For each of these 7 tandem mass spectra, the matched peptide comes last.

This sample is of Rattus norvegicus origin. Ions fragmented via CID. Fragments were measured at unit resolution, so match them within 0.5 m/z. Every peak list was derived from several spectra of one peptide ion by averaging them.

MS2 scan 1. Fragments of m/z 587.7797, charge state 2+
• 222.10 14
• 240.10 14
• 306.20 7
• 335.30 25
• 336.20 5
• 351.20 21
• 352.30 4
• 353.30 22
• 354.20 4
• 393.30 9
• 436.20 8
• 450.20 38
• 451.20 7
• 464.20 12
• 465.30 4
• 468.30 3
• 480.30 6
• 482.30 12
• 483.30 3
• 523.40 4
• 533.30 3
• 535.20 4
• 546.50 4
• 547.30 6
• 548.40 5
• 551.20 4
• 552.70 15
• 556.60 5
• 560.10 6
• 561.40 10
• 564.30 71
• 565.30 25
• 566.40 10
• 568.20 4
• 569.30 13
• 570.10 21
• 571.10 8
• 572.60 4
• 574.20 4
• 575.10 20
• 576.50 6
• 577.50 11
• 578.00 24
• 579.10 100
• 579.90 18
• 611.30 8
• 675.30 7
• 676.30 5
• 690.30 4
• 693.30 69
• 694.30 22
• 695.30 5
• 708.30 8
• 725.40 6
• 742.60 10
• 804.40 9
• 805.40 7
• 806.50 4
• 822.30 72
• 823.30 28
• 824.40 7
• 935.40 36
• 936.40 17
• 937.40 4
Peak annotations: y2 +MR 306.20, y3 +S 393.30, y4 +G 450.20, y5 +N 564.30, y6 +E 693.30, y7 +E 822.30, y8 +I 935.40, y8++ 468.30, b2 +E[-18.0106]K 240.10, b3 +I 353.30, b4 +E 482.30, b5 +E 611.30, b6 +N 725.40, y5-NH3 547.30, y6-H2O 675.30, b2-H2O 222.10, b3-H2O 335.30, b4-H2O 464.20, b6-NH3 708.30, precursor-H2O++ 579.10, b3 isotope 354.20, y4 isotope 451.20, b4 isotope 483.30, y5 isotope 565.30, y6 isotope 694.30, y7 isotope 823.30, y8 isotope 936.40
First choice: E[-18.0106]KIEENGSMR
Match probability: 0.99
Competing matches: none found
Backbone bonds with an ion: 7 of 9 | Residues whose order the peaks leave open: E1-K2, M9-R10

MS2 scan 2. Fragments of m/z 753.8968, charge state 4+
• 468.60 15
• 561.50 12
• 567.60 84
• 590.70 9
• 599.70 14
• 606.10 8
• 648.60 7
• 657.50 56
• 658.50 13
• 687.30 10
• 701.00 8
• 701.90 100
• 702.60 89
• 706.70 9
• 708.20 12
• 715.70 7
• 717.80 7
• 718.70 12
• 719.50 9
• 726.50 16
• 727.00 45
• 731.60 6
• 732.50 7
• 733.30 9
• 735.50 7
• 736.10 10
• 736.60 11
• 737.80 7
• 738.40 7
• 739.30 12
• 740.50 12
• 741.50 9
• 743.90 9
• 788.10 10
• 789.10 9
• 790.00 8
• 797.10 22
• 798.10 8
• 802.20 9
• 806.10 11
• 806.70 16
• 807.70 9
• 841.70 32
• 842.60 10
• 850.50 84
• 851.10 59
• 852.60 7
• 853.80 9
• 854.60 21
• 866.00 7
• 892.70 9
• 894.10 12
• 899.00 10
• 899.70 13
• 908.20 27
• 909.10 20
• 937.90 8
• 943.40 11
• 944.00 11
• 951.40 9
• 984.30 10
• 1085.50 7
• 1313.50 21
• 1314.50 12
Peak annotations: y11++ 701.90, y13++ +TV 802.20, y14++ +P 850.50, y14+++ 567.60, y15++ +D 908.20, y21+++ 852.60, b8 984.30, b9 +T 1085.50, b11 +LD 1313.50, b11++ 657.50, b14++ +PTV 806.10, b15++ +P 854.60, b23+++ 892.70, y14-H2O++ 841.70, b14-H2O++ 797.10, b16-H2O++ 894.10, b11 isotope 1314.50
First choice: ALLC[+57.0215]EHLFTLDPTVPPLPFREEVYR
Match probability: 0.99
Competing matches: none found
Backbone bonds with an ion: 9 of 24 | Residues whose order the peaks leave open: A1-C4, E5-F8, T13-V14, P16-V23, Y24-R25

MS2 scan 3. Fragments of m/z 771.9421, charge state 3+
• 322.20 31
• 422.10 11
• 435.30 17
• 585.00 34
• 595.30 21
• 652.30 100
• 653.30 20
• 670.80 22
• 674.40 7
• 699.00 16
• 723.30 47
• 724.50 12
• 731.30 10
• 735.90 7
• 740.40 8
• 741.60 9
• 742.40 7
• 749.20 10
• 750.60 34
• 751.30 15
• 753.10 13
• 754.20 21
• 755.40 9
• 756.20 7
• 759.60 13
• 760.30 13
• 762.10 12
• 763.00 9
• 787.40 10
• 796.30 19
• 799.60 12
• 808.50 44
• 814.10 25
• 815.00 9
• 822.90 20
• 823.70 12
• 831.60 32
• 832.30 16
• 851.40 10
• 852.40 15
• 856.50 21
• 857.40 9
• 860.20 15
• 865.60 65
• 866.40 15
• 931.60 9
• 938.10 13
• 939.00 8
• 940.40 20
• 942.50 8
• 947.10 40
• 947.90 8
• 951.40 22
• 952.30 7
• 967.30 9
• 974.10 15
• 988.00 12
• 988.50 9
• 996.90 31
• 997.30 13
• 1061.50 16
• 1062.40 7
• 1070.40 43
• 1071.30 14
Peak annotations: y2 +FR 322.20, y3 +L 435.30, y4 +C[+57.0215] 595.30, y5 +G 652.30, y6 +A 723.30, y7 +E 852.40, y8 +D 967.30, y12++ 670.80, y13++ +C[+57.0215] 750.60, y14++ +D 808.50, y15++ +N 865.60, y16++ +Y 947.10, b3 +C[+39.9949]DY 422.10, b5 +YN 699.00, b6 +D 814.10, b7 +C[+57.0215] 974.10, b11++ 674.40, b14++ +DEA 831.60, b15++ +G 860.20, b16++ +C[+57.0215] 940.40, b17++ +L 996.90, b18++ +F 1070.40, b13-H2O++ 787.40, b14-H2O++ 822.90, b15-H2O++ 851.40, b17-H2O++ 988.00, b18-H2O++ 1061.50, y10++ or b4 585.00, b13++ or b6-H2O 796.30, y5 isotope 653.30, b6 isotope 815.00
First choice: C[+39.9949]DYYNDC[+57.0215]GDNSDEAGC[+57.0215]LFR
Match probability: 0.99
Competing matches: none found
Backbone bonds with an ion: 13 of 18 | Residues whose order the peaks leave open: C1-Y3, G8-S11

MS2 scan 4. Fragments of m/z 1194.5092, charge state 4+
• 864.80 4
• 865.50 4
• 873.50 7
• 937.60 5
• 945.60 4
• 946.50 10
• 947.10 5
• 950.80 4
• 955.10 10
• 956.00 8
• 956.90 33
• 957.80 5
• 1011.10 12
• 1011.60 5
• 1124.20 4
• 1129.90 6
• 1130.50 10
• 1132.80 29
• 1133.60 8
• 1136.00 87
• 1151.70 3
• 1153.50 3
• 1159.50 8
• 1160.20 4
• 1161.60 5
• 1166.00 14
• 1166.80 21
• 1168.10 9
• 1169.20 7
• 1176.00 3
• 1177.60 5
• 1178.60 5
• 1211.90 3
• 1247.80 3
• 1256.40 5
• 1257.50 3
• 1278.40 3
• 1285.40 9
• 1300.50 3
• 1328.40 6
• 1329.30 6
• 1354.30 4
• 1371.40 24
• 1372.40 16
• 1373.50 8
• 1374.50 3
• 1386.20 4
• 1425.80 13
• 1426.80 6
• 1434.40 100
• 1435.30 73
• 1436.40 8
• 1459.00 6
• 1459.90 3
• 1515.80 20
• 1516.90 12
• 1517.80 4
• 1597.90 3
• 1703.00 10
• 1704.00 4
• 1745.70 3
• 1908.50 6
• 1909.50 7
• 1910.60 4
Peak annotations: y20++ 1132.80, y21++ +A 1168.10, y23++ +FS 1285.40, y26++ +PNS 1434.40, y26+++ 956.90, y27++ +Y 1515.80, y27+++ 1011.10, y30++ +PNY 1703.00, y30+++ 1136.00, b12 1300.50, b13 +A 1371.40, b16 +PNY 1745.70, b16++ 873.50, b17++ +Y 955.10, b21++ 1177.60, b23++ +SA 1256.40, b13 isotope 1372.40
First choice: DGPMC[+57.0215]MHDNQGGAPNYYPNSFSAPEQQGSALEHHSQC[+57.0215]SADVKR
Match probability: 0.90
Competing matches: none found
Backbone bonds with an ion: 8 of 42 | Residues whose order the peaks leave open: D1-G12, P14-Y16, P18-S20, P24-R43

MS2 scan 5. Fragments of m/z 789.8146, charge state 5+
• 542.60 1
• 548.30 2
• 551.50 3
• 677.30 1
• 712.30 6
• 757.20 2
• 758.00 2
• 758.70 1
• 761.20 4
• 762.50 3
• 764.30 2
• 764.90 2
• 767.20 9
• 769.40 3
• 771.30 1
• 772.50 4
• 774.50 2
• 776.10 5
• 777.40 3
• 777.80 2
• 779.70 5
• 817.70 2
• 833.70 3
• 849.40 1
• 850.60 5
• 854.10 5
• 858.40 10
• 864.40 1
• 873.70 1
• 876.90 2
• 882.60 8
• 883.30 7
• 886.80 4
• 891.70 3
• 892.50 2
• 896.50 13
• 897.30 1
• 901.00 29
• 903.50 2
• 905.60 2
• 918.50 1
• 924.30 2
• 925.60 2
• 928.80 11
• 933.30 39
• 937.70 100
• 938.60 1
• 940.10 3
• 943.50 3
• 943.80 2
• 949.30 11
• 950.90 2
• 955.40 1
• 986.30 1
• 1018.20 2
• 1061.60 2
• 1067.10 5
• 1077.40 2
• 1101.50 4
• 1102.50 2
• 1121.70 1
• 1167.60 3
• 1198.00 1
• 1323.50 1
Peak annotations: y4 548.30, y9 1101.50, b7 767.20, b8 +D 882.60, b24+++ 949.30, y9 isotope 1102.50
First choice: AKFGLYSDQMRENLAQRLTEIKNHPTLIEYHTK
Match probability: 0.90
Competing matches: none found
Backbone bonds with an ion: 4 of 32 | Residues whose order the peaks leave open: A1-S7, Q9-H24, P25-E29, Y30-K33

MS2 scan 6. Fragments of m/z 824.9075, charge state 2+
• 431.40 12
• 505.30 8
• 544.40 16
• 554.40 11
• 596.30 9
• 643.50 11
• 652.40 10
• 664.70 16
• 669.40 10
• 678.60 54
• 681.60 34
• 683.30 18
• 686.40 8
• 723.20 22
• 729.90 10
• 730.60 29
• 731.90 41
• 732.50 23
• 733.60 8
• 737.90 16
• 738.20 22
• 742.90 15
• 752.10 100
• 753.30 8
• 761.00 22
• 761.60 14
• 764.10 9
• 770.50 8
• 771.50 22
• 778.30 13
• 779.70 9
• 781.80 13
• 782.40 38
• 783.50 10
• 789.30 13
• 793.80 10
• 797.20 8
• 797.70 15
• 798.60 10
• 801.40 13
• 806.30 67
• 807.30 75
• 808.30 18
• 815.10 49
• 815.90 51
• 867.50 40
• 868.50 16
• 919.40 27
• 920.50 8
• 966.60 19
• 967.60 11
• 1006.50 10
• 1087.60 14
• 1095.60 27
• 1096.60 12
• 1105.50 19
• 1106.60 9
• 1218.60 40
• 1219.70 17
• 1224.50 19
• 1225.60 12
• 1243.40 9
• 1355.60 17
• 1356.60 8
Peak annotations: y3 +HFK 431.40, y4 +L 544.40, y5 +V 643.50, y7 +HS 867.50, y8 +V 966.60, y9 +E 1095.60, y11++ +HE 681.60, y12++ +T 731.90, b6 683.30, b7 +V 782.40, b8 +H 919.40, b9 +S 1006.50, b10 +V 1105.50, b11 +L 1218.60, b12 +H 1355.60, b12++ 678.60, b13++ +F 752.10, precursor-H2O++ 815.90, b7 isotope 783.50, y7 isotope 868.50, b8 isotope 920.50, y8 isotope 967.60, y9 isotope 1096.60, b10 isotope 1106.60, b11 isotope 1219.70, b12 isotope 1356.60
First choice: GETHEEVHSVLHFK
Match probability: 0.99
Competing matches: none found
Backbone bonds with an ion: 11 of 13 | Residues whose order the peaks leave open: G1-E2, H4-E5

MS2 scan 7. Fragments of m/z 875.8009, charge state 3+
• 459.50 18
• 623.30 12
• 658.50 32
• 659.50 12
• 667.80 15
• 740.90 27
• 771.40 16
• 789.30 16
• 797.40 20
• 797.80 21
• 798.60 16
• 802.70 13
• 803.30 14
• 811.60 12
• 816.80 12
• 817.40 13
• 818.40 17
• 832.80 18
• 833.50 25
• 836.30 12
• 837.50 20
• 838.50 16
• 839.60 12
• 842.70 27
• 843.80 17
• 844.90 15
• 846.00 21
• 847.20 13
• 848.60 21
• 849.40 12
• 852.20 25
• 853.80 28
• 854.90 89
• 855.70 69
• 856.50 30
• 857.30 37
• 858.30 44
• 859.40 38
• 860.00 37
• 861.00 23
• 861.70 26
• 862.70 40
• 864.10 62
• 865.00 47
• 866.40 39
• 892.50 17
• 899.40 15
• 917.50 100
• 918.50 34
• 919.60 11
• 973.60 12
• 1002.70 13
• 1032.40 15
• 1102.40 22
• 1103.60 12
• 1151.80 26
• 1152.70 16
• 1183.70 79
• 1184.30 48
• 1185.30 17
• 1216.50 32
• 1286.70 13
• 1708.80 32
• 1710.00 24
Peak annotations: y8 917.50, y8++ 459.50, y20++ 1102.40, y21++ +V 1151.80, y22++ +E 1216.50, b6 623.30, b8 +LR 892.50, b13++ 667.80, b14++ +F 740.90, b15++ +L 797.80, b16 +D 1708.80, b16++ 854.90, b22++ 1183.70, y8-H2O 899.40, b13-H2O++ 658.50, b16-H2O++ 846.00, y9 or b19++ 1032.40, y8 isotope 918.50, b16 isotope 1710.00
First choice: GHEVTVLRPSASVFLDPKETSDLK
Match probability: 0.90
Competing matches: none found
Backbone bonds with an ion: 10 of 23 | Residues whose order the peaks leave open: G1-H2, T5-V6, L7-R8, P9-V13, P17-D22, L23-K24